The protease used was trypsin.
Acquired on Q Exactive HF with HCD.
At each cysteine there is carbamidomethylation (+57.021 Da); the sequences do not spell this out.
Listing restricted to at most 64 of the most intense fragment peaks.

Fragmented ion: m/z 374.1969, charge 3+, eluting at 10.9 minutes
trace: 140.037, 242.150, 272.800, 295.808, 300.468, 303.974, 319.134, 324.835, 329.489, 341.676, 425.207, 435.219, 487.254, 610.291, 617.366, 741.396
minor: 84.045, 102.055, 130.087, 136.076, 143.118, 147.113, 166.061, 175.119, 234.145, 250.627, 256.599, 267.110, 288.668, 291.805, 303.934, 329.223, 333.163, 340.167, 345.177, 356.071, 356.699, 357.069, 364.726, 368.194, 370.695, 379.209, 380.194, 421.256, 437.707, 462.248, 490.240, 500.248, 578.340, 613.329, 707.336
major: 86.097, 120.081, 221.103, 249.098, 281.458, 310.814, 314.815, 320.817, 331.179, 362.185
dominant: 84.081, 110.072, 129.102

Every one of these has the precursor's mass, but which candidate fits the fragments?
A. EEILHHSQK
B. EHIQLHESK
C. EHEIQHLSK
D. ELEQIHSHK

Candidate B: EHIQLHESK.

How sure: 99%
Labelled peaks: immonium E-H2O = 84.045, immonium K-NH3 = 84.081, immonium L/I = 86.097, a1+ = 102.055, immonium H = 110.072, y1-H2O+ = 129.102, y1-NH3+ = 130.087, y1+ = 147.113, y2+ = 234.145, b2-H2O+ = 249.098, y4++ = 250.627, b2+ = 267.110, y3-H2O+ = 345.177, b3-H2O+ = 362.185, precursor-H2O+++ = 368.194, b6-H2O++ = 370.695, internal HIQ = 379.209, b3+ = 380.194, b7-H2O++ = 435.219, b4-H2O+ = 490.240, y4+ = 500.248, y5+ = 613.329, y6+ = 741.396